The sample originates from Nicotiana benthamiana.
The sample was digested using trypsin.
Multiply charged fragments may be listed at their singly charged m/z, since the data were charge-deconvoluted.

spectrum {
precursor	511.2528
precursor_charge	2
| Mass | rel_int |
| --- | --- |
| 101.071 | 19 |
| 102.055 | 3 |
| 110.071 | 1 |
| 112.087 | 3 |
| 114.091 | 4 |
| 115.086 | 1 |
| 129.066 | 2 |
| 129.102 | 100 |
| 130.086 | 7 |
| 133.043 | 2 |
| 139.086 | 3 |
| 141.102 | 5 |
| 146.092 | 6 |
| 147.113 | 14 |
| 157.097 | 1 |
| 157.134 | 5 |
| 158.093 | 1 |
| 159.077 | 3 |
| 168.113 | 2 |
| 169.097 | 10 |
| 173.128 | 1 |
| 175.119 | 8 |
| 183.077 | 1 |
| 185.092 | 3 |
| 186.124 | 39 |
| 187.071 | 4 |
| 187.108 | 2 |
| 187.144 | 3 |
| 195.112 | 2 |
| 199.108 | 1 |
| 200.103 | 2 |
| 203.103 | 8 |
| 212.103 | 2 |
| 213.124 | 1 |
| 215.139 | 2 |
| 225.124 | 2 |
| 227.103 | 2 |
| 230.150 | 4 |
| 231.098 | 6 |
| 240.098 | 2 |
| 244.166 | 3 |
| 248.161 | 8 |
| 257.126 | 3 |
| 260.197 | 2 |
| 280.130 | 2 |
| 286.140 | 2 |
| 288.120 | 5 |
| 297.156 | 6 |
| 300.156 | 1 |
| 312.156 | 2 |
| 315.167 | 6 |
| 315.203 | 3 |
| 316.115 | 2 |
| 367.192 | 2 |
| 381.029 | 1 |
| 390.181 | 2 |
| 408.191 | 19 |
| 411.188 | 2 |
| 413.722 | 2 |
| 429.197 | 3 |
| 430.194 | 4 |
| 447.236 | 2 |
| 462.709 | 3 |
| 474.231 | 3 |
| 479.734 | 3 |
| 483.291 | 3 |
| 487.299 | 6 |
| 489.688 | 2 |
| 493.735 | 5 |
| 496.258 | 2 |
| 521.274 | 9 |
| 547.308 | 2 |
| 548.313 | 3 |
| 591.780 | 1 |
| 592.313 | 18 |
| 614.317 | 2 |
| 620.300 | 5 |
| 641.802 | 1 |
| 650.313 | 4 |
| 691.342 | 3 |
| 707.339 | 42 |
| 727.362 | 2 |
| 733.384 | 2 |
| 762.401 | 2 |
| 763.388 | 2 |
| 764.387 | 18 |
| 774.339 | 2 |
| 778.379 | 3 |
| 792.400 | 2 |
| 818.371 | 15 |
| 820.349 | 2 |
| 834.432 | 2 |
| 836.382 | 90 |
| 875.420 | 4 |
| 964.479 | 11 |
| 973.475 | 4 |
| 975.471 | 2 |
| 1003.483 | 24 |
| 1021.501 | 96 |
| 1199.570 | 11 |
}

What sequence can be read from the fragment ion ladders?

In neutral form, the 2+ precursor at m/z 511.2528 has a mass of 1020.491 Da.

y ladder (C-terminus first), start = water + proton (19.018):
y1 147.113: +128.095 = K
y2 248.161: +101.048 = T
y3 408.191: +160.030 = C(+57.02)
y4 521.274: +113.083 = L/I
y5 592.313: +71.039 = A
y6 707.339: +115.026 = D
y7 836.382: +129.043 = E
y8 964.479: +128.097 = K
Whole peptide (MH+) minus the last y ion: 57.02 = G

b ladder as read from the N-terminus, with a proton (1.007) as the base:
b2 186.124: +185.117 = possibly G + K
b3 315.167: +129.043 = E
b4 430.194: +115.027 = D
b6 614.317: +184.123 = possibly A + L/I
b7 774.339: +160.022 = C(+57.02)
Step from the final b ion to the whole peptide (MH+ - H2O): 229.15 = possibly K + T

Matched peptide: GKEDALC(+57.02)TK. Calculated mass: 1020.491 Da. The masses do not tell L from I, so that choice is not read from the ladders.

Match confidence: 99%
Peaks accounted for: 147.113 (y_1+); 248.161 (y_2+); 408.191 (y_3+); 521.274 (y_4+); 592.313 (y_5+); 707.339 (y_6+); 836.382 (y_7+); 964.479 (y_8+); 186.124 (b_2+); 315.167 (b_3+); 430.194 (b_4+); 614.317 (b_6+); 774.339 (b_7+); 129.102 (y_1-H2O+); 130.086 (y_1-NH3+); 230.150 (y_2-H2O+); 390.181 (y_3-H2O+); 818.371 (y_7-H2O+); 474.231 (y_8-NH3++); 168.113 (b_2-H2O+); 169.097 (b_2-NH3+); 297.156 (b_3-H2O+); 429.197 (b_8-H2O++); 1021.501 (precursor+); 159.077 (internal DA-CO); 187.071 (internal DA); 300.156 (internal DAL); 316.115 (internal EDA); 102.055 (imm. E); 133.043 (imm. C(cam))